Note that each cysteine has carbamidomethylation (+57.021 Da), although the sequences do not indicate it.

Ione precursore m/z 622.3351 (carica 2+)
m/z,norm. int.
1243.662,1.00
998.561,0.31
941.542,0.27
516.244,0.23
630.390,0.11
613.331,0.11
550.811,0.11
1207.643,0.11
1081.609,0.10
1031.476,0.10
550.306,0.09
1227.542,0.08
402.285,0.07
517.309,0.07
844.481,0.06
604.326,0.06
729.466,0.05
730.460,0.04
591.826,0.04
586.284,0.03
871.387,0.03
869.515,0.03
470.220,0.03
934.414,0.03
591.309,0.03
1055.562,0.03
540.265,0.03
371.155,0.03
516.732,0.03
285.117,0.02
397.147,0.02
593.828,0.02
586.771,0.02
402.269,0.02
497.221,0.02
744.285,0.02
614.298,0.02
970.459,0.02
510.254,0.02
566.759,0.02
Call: GSTGPDVIDVRK 99%
Modified residues: none
Formula: C52H90N16O19
Calculated mass: 1242.6568 Da
Bonds covered: 9 of 11
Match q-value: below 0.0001
Species: Caulobacter vibrioides
Precursor neutral mass: 1242.656 Da
Annotated peaks: 1243.662 -> parent, 998.561 -> y9, 941.542 -> y8, 630.390 -> y5, 613.331 -> parent-H2O^2, 550.811 -> y10^2+i, 1081.609 -> y10-H2O, 550.306 -> y10^2, 402.285 -> y3, 517.309 -> y4, 844.481 -> y7, 729.466 -> y6, 540.265 -> int PDVID, 371.155 -> int TGPD, 285.117 -> b4-H2O, 593.828 -> y11^2

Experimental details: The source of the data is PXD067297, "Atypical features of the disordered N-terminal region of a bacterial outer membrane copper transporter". The sample comes from Caulobacter vibrioides NA1000. Conditions of this sample: strain: NA1000; medium: PYE. The peptides result from digestion with trypsin. The mass spectrometer was timsTOF Pro.